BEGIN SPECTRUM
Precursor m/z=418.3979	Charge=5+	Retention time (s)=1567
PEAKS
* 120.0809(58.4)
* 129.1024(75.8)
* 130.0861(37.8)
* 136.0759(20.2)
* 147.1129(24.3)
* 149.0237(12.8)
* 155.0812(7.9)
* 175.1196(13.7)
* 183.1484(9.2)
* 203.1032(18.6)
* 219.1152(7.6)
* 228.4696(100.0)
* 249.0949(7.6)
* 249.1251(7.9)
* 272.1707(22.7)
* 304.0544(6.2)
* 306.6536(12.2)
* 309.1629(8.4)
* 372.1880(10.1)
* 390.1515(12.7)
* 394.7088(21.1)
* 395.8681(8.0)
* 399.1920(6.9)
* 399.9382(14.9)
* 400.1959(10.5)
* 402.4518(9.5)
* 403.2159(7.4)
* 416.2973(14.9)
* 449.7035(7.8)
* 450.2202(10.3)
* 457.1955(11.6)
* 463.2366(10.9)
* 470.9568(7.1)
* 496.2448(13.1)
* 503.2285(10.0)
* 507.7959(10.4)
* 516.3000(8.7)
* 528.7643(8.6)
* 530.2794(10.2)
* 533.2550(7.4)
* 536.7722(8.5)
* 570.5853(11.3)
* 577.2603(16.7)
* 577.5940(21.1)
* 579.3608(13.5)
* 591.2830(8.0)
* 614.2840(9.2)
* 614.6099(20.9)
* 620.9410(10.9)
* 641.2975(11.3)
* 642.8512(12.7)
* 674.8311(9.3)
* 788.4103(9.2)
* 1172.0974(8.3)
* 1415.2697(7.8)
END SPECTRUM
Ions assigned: y1 = 147.1129; y7 = 788.4103; y7^2+ = 394.7088; y8^2+ = 463.2366; y8^3+ = 309.1629; y9^2+ = 536.7722; y11^2+ = 674.8311; y11^3+ = 450.2202; y14^3+ = 577.2603; b15^3+ = 614.2840; y1-H2O = 129.1024; y1-NH3 = 130.0861; b4-NH3 = 457.1955; imm F = 120.0809; y14^3+ 13C = 577.5940
Matches:
1) KTEDEHFEFHSRPCPTK | 0.90
Precursor error: +0.0 ppm
Matched intensity: 39%
Species: Homo sapiens
Observed mass: 2086.953 Da
Order not fixed by the main ion series: K1-E3, D4-H6, F7-E8, S11-P15

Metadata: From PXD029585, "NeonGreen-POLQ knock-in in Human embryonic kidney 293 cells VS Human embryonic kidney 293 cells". The sample is from Homo sapiens. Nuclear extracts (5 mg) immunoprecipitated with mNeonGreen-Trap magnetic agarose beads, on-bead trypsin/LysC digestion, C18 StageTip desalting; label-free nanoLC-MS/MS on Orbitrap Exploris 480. Sample details: strain: HEK-293T; material: nuclear extract; extract: mNeonGreen-Trap immunoprecipitation. Proteolytic enzyme: trypsin. Spectra were recorded on Orbitrap Exploris 480 using HCD fragmentation.